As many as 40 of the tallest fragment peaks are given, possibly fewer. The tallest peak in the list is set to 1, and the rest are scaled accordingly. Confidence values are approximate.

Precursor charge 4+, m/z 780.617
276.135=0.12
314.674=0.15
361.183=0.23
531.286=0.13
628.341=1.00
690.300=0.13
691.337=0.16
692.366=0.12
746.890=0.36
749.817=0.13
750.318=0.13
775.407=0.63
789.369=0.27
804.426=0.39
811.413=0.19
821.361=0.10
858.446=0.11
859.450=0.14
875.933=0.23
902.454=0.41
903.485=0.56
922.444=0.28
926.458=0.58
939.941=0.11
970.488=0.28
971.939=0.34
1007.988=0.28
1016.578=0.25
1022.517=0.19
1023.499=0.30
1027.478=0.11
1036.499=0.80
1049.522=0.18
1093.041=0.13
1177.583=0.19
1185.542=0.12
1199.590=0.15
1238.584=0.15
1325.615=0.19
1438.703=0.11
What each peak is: 821.36: y6, 749.82: y13^2, 971.94: y17^2, 690.30: b5, 789.37: b6 +V, 902.45: b7 +L, 1049.52: b8 +F, 1177.58: b9 +Q, 811.41: b13^2, 276.14: y4-H2O^2, 939.94: y17-CH4SO^2, 750.32: y13^2 13C
Assignment: FRC(cam)PEVLFQPSFIGM(ox)ESSGIHDC(pam)TFK, very low, 35% or anything else, moderate, 65%

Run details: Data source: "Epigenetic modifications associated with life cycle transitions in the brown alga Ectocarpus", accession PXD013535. Sample species: Ectocarpus siliculosus. Experimental condition: strain: Ec32; material: histones from isolated nuclei; extract: acid-extracted histones, SDS-PAGE gel band, protease digest. The proteins were cleaved with trypsin. The fragmentation method was HCD, and the measurements were made on Q Exactive HF-X.